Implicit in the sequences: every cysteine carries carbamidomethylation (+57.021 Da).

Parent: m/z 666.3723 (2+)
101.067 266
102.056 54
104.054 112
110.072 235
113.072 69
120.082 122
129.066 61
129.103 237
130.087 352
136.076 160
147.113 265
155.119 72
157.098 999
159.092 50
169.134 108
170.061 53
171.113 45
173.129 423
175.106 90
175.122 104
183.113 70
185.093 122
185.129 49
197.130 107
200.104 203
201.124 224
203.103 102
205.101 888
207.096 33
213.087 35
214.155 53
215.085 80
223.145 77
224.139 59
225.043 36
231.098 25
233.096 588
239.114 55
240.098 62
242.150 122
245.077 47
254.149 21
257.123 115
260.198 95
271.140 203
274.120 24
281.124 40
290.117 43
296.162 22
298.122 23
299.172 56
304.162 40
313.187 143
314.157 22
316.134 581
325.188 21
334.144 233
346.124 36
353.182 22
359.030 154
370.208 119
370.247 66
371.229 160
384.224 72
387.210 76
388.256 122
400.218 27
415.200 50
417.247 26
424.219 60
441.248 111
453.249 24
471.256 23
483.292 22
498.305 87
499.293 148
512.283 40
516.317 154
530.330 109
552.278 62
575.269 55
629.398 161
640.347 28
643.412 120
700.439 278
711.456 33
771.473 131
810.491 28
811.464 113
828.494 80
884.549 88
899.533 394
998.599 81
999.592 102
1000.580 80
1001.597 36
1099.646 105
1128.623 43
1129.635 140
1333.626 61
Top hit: TMTVAQALQQIK, probability 99%
Elemental formula: C57H102N16O18S; Share of listed intensity explained: 60%; Bonds covered: 10 of 11; Neutral mass: 1330.730 Da
Peak labels: 104.05 (M immonium), 129.10 (y1-H2O), 130.09 (y1-NH3), 147.11 (y1), 171.11 (internal VA), 173.13 (internal TV-CO), 183.11 (internal TV-H2O), 185.13 (internal AL), 200.10 (internal AQ), 201.12 (internal TV), 205.10 (a2), 214.16 (internal LQ-CO), 215.09 (b2-H2O), 233.10 (b2), 242.15 (internal LQ), 257.12 (internal QQ), 260.20 (y2), 271.14 (internal AQA), 299.17 (internal VAQ), 313.19 (internal QAL), 316.13 (b3-H2O), 334.14 (b3), 370.21 (internal LQQ), 370.25 (y3-H2O), 371.23 (y3-NH3), 384.22 (internal AQAL), 388.26 (y3), 400.22 (internal TVAQ), 415.20 (b4-H2O), 441.25 (internal QALQ), 483.29 (internal LQQI), 498.31 (y4-H2O), 499.29 (y4-NH3), 516.32 (y4), 629.40 (y5), 700.44 (y6), 811.46 (y7-NH3), 828.49 (y7), 899.53 (y8), 998.60 (y9), 1099.65 (y10)
Further peaks fit a co-eluting peptide: TTEDLQILIER, charge 2, m/z 665.87; its peaks: 203.10 (b2), 304.16 (y2), 417.25 (y3), 530.33 (y4), 643.41 (y5), 771.47 (y6), 999.59 (y8), 1128.62 (y9)

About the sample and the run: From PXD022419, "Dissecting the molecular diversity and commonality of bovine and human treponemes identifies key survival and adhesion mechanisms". Sample details: material: cell pellet. The peptides result from digestion with trypsin. Instrument for these spectra: Q Exactive.